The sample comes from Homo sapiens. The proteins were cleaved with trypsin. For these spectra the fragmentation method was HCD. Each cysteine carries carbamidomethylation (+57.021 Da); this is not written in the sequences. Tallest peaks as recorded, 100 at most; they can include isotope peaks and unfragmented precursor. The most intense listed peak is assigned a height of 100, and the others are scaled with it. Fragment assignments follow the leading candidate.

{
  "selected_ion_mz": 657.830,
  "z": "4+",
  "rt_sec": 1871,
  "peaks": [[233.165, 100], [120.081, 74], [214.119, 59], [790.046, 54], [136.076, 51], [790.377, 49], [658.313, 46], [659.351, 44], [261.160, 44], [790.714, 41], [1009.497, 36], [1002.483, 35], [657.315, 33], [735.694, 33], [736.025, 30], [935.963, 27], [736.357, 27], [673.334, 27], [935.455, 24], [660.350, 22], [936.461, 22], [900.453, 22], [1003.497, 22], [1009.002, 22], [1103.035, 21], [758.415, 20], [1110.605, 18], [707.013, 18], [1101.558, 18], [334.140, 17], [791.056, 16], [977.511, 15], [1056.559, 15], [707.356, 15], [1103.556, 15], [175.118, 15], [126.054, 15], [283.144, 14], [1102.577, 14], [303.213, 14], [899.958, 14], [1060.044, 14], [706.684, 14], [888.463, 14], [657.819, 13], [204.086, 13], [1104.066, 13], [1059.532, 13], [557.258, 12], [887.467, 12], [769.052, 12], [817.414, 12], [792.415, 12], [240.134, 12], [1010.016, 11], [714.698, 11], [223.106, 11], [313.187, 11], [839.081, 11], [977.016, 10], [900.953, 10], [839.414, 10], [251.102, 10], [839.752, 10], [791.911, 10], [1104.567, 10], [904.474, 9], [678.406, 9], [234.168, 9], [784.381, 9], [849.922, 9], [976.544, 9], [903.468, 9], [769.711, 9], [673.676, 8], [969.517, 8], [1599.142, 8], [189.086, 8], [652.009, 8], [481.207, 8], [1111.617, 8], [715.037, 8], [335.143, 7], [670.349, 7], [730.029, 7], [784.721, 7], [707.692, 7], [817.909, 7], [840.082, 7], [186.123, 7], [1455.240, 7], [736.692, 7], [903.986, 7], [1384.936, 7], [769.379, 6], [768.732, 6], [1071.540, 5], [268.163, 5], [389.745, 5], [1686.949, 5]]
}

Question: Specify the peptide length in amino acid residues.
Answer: Number of residues: 22.

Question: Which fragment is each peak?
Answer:
| m/z | ion |
|---|---|
| 233.165 | a_2 |
| 120.081 | Imm-F |
| 790.046 | y_20^3 |
| 136.076 | Imm-Y |
| 790.377 | y_20^3+i |
| 261.160 | b_2 |
| 790.714 | y_20^3+2i |
| 1009.497 | y_17^2+i |
| 735.694 | y_19^3 |
| 736.025 | y_19^3+i |
| 935.963 | y_16^2+i |
| 736.357 | y_19^3+2i |
| 935.455 | y_16^2 |
| 936.461 | y_16^2+2i |
| 900.453 | y_15^2+i |
| 1009.002 | y_17^2 |
| 1103.035 | y_19^2 |
| 707.013 | y_18^3+i |
| 175.118 | y_1 |
| 303.213 | y_2 |
| 899.958 | y_15^2 |
| 706.684 | y_18^3 |
| 1059.532 | y_18^2 |
| 792.415 | y_13^2+i |
| 839.081 | y_21^3 |
| 900.953 | y_15^2+2i |
| 839.414 | y_21^3+i |
| 839.752 | y_21^3+2i |
| 791.911 | y_13^2 |
| 678.406 | y_5 |
| 234.168 | a_2+i |
| 903.468 | y_16-CH4SO^2 |
| 840.082 | y_21^3+3i |
| 736.692 | y_19^3+3i |

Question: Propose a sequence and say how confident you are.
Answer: LFYSTFATDDRKEGM[Oxidation]TAFVEKR
P(correct): 0.90
Lower-ranked matches: none

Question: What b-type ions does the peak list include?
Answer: b2.

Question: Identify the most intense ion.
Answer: The peak at m/z 233.165 is a_2: the first 2 residues (LF), charge 1+, minus CO.

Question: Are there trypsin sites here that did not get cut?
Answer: Yes: after R11, K12 and K21 (3 in all).

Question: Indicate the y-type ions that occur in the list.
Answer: y1, y2, y5, y13, y15, y16, y17, y18, y19, y20 and y21.